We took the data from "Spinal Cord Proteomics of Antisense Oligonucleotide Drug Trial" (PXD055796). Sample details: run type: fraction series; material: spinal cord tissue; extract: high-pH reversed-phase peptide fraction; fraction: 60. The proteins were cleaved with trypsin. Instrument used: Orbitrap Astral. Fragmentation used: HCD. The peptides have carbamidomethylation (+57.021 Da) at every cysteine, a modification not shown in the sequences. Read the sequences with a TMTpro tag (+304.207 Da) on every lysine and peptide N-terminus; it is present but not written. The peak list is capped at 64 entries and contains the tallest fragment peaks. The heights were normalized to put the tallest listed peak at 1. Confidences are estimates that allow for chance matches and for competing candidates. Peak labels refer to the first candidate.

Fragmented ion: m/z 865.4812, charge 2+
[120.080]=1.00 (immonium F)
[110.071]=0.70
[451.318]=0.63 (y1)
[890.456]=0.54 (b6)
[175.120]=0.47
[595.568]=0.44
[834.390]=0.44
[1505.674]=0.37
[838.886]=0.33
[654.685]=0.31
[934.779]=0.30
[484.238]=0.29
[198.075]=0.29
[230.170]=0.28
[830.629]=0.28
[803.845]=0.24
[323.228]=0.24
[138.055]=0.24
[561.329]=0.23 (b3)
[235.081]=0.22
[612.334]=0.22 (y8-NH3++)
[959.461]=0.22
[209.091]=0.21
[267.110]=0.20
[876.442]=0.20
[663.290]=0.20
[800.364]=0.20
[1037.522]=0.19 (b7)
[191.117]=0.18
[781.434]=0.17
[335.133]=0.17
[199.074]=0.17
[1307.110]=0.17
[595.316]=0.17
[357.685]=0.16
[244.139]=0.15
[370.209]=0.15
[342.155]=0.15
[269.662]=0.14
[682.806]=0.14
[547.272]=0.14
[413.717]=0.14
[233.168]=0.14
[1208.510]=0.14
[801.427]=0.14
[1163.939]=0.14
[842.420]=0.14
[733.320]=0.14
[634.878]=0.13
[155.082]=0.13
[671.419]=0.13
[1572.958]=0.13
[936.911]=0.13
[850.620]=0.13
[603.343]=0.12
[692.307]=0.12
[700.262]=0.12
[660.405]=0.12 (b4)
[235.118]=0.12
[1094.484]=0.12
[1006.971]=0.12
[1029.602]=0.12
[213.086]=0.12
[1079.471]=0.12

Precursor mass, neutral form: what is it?
1728.948 Da; that is (m/z − 1.00728) times 2.

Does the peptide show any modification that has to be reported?
Modifications to report: none.

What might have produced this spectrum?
{"GQAVDDFIEK": "98%"}

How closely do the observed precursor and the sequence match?
Calc. m/z 865.4844, error -3.8 ppm.

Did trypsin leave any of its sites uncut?
No missed sites.

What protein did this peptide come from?
6-phosphogluconate dehydrogenase, decarboxylating (PGD, P52209), residues 78 to 87.

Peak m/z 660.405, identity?
The ion b4 gives the peak at m/z 660.405; it corresponds to the first 4 residues (GQAV), charge 1+.